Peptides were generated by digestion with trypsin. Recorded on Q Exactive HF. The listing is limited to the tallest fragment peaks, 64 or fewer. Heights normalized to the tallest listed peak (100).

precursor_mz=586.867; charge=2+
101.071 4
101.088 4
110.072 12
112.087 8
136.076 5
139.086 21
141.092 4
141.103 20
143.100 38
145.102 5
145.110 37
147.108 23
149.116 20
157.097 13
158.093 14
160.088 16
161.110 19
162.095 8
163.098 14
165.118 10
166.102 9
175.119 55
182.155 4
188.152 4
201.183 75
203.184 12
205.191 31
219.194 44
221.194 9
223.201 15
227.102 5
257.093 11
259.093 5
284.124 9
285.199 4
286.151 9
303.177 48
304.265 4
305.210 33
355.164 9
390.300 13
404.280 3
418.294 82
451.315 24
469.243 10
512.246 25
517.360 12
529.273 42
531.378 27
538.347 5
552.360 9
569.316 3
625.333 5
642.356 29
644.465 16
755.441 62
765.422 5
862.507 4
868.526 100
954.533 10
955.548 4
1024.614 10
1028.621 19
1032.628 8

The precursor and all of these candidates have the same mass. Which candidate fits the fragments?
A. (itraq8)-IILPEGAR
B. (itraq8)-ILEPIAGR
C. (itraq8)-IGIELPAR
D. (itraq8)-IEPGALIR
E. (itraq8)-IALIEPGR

Best fit: A
Count of matched b and y ions: 8 for A, 6 for B, 3 for C, 3 for D and 3 for E.

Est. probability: 0.99
Identified fragments: {"112.087": "immonium R-NH3", "158.093": "y1-NH3", "175.119": "y1", "284.124": "int PEG", "286.151": "y3-NH3", "303.177": "y3", "305.210": "tag ion", "355.164": "int PEGA", "390.300": "a1", "418.294": "b1", "512.246": "y5-NH3", "529.273": "y5", "531.378": "b2", "625.333": "y6-NH3", "642.356": "y6", "644.465": "b3", "755.441": "y7"}